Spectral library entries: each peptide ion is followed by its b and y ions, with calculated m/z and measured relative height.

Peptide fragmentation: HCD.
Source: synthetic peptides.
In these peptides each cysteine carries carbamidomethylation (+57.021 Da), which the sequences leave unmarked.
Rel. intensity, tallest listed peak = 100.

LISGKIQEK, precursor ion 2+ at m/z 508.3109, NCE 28
902.531|6% = y8
869.509|2% = b8
789.446|100% = y7
740.466|1% = b7
702.414|9% = y6
645.393|3% = y5
517.298|5% = y4
451.769|17% = y8^2
404.214|3% = y3
395.227|28% = y7^2
314.207|2% = b3
276.155|2% = y2
227.175|20% = b2
147.113|6% = y1

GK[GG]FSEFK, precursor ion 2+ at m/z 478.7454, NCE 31
899.462|1% = y6
810.378|1% = b6
663.310|2% = b5
657.324|100% = y5
534.267|1% = b4
510.256|26% = y4
450.235|21% = y6^2
447.235|5% = b3
423.224|6% = y3
300.167|10% = b2
294.181|40% = y2
147.113|18% = y1

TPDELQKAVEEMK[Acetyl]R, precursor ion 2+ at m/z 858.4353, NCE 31
1273.693|26% = y10
1160.609|64% = y9
1032.551|88% = y8
904.456|100% = y7
883.452|7% = b8
833.419|46% = y6
807.911|29% = y13^2
759.385|17% = y12^2
734.350|33% = y5
701.872|19% = y11^2
684.320|16% = b6
605.308|9% = y4
556.261|16% = b5
476.265|6% = y3
443.177|39% = b4
314.135|6% = b3
199.108|15% = b2
175.119|40% = y1

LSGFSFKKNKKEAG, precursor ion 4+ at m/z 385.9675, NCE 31
902.542|4% = y8
774.447|13% = y7
670.870|32% = y12^2
646.352|7% = y6
642.359|38% = y11^2
569.324|65% = b10^2
568.825|100% = y10^2
532.309|9% = y5
525.309|24% = y9^2
489.277|7% = b13^3
476.593|23% = y13^3
451.775|17% = y8^2
448.255|4% = b8^2
447.582|13% = y12^3
428.575|18% = y11^3
405.213|2% = b4
404.214|9% = y4
387.727|4% = y7^2
379.885|2% = b10^3
379.552|3% = y10^3
323.680|3% = y6^2
276.119|2% = y3
258.145|1% = b3
201.123|6% = b2
178.108|3% = y5^3
147.076|5% = y2

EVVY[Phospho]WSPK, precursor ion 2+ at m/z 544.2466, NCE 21
859.375|27% = y6
760.307|31% = y5
571.216|1% = b4
517.277|21% = y4
479.725|2% = y7^2
430.191|100% = y6^2
331.198|14% = y3
328.187|2% = b3
244.166|7% = y2
229.118|11% = b2
147.113|2% = y1

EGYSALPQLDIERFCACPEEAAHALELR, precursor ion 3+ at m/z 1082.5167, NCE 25
1448.708|2% = y25^2
1405.192|5% = y24^2
1369.673|12% = y23^2
1313.131|100% = y22^2
1235.638|10% = y11
1200.575|5% = y20^2
1144.033|7% = y19^2
1086.520|7% = y18^2
1074.510|5% = b10
1029.978|5% = y17^2
965.457|2% = y16^2
880.500|2% = y8
809.463|5% = y7
621.288|19% = b6
618.323|7% = y11^2
508.204|12% = b5
288.203|7% = y2
175.119|5% = y1

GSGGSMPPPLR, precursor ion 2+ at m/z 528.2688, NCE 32
911.477|4% = y9
854.455|3% = y8
797.434|7% = y7
710.402|11% = y6
579.361|100% = y5
482.309|12% = y4
477.176|2% = b6
385.256|4% = y3
346.136|3% = b5
290.184|14% = y5^2
259.104|2% = b4
202.082|3% = b3
175.119|5% = y1
145.061|2% = b2

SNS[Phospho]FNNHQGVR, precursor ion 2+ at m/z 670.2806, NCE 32
1165.442|5% = b10
1138.479|4% = y9
1009.352|4% = b8
971.481|88% = y8
881.294|6% = b7
824.412|100% = y7
710.369|66% = y6
626.765|3% = y10^2
596.326|73% = y5
569.743|18% = y9^2
486.244|58% = y8^2
459.267|92% = y4
412.710|15% = y7^2
369.081|10% = b3
355.688|6% = y6^2
331.209|85% = y3
298.667|3% = y5^2
274.187|9% = y2
202.082|31% = b2
175.119|58% = y1

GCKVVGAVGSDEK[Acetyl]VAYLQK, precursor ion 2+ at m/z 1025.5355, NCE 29
1605.848|33% = y15
1506.780|46% = y14
1449.758|10% = y13
1428.715|4% = b14
1378.721|23% = y12
1329.647|5% = b13
1279.653|56% = y11
1222.631|6% = y10
1135.599|4% = y9
1020.572|11% = y8
917.009|4% = y17^2
891.530|5% = y7
828.440|6% = b9
771.418|30% = b8
721.424|17% = y6
672.350|33% = b7
622.356|47% = y5
601.313|17% = b6
551.319|29% = y4
544.291|61% = b5
445.223|100% = b4
388.255|25% = y3
346.154|35% = b3
275.171|16% = y2
218.059|23% = b2
147.113|4% = y1

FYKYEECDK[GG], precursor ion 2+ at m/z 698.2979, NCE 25
1248.520|16% = y8
1135.440|60% = b8
1085.457|100% = y7
1020.413|21% = b7
957.362|68% = y6
860.383|43% = b6
794.299|17% = y5
731.340|40% = b5
665.256|25% = y4
624.764|29% = y8^2
602.297|23% = b4
543.232|27% = y7^2
536.213|47% = y3
439.234|20% = b3
376.183|37% = y2
311.139|26% = b2
261.156|81% = y1

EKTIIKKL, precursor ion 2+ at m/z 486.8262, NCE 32
841.551|17% = b7
715.508|100% = y6
713.456|8% = b6
614.460|38% = y5
585.361|3% = b5
501.376|45% = y4
472.277|11% = b4
422.305|27% = y7^2
421.279|44% = b7^2
388.292|64% = y3
359.193|22% = b3
358.257|5% = y6^2
260.197|84% = y2
258.145|31% = b2
132.102|17% = y1

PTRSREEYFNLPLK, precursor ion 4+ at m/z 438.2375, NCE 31
697.347|3% = b11^2
640.805|100% = b10^2
584.377|3% = y5
583.783|34% = b9^2
510.249|40% = b8^2
470.334|5% = y4
428.717|23% = b7^2
427.539|4% = b10^3
364.196|2% = b6^2
357.250|45% = y3
340.502|2% = b8^3
286.147|3% = b7^3
260.197|16% = y2
179.128|6% = y3^2
147.113|18% = y1

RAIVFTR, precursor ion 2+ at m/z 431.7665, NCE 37
706.425|62% = y6
688.414|13% = b6
635.388|44% = y5
587.366|41% = b5
522.303|34% = y4
440.298|67% = b4
341.230|25% = b3
294.187|2% = b5^2
276.167|9% = y2
228.146|5% = b2
175.119|100% = y1

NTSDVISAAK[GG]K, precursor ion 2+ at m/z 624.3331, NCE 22
1133.616|2% = y10
1101.553|12% = b10
1032.568|92% = y9
945.536|36% = y8
859.416|3% = b9
830.509|29% = y7
788.378|3% = b8
731.441|96% = y6
717.341|7% = b7
630.309|26% = b6
618.357|100% = y5
567.312|33% = y10^2
531.325|21% = y4
517.225|46% = b5
516.788|20% = y9^2
460.288|17% = y3
418.157|32% = b4
389.251|10% = y2
303.130|3% = b3
216.098|57% = b2
147.113|12% = y1